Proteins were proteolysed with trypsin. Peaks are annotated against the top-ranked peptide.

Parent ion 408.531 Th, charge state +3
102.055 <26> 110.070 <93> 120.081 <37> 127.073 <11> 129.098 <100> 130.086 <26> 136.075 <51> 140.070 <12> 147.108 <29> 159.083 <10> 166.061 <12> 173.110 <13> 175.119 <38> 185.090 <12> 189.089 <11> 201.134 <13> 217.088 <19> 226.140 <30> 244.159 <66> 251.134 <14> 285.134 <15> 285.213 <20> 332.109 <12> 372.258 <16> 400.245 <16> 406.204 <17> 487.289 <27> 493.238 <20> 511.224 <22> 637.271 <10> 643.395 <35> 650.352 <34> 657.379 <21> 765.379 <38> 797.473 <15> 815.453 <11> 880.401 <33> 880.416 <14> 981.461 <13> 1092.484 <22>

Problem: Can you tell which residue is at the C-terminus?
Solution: Lysine, K.

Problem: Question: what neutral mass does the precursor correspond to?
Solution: 1222.571 Da = 3 × (m/z − 1.00728).

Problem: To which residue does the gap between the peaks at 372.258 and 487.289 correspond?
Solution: That is a gap of 115.031, so it matches aspartate (D) (residue mass 115.027).

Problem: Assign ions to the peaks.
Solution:
372.26,y3
487.29,y4
650.35,y5
765.38,y6
880.40,y7
981.46,y8
130.09,y1-NH3
1092.48,y9-H2O
332.11,internal TDD
102.06,immonium E
136.08,immonium Y

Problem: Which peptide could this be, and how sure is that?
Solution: IETDDYDKPK
Estimated probability: 0.99
Lower-ranked matches: nothing close

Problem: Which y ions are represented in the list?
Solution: y3, y4, y5, y6, y7 and y8.